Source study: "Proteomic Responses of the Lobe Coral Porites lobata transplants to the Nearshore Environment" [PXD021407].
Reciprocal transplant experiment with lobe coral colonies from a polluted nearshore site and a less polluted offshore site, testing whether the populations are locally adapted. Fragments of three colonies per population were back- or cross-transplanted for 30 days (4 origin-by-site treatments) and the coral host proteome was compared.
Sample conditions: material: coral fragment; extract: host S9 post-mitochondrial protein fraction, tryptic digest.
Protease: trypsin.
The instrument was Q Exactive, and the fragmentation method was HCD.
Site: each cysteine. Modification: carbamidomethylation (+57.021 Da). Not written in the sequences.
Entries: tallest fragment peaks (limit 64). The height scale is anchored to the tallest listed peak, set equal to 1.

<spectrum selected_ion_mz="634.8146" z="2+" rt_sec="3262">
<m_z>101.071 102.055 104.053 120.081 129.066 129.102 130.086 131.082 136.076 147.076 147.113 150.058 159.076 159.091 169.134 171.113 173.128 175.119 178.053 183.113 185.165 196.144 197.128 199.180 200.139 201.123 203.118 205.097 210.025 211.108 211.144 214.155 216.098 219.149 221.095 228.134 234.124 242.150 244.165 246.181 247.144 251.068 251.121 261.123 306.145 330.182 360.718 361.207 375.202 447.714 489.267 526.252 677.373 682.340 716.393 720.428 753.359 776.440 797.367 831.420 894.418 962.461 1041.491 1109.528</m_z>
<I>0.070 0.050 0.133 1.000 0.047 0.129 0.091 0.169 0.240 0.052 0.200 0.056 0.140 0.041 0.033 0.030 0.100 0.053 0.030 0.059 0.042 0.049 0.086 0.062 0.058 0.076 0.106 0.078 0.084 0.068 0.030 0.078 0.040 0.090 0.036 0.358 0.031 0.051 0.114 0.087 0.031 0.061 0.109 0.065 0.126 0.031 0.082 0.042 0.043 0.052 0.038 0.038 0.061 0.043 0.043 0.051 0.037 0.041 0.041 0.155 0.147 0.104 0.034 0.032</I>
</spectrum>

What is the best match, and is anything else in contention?
LNFPDGVTYDK
Reliability: 99%
Other possibilities: none close

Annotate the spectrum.
imm. F = 120.08 | y1-H2O = 129.10 | y1-NH3 = 130.09 | imm. Y = 136.08 | y1 = 147.11 | int. VT-CO = 173.13 | int. VT-H2O = 183.11 | a2 = 200.14 | int. VT = 201.12 | b2-NH3 = 211.11 | b2 = 228.13 | b3 = 375.20 | y8^2+ = 447.71 | y4 = 526.25 | y6 = 682.34 | y7 = 797.37 | y8 = 894.42 | y9 = 1041.49

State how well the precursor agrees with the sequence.
theoretical_mz=634.8115; error=+4.9 ppm.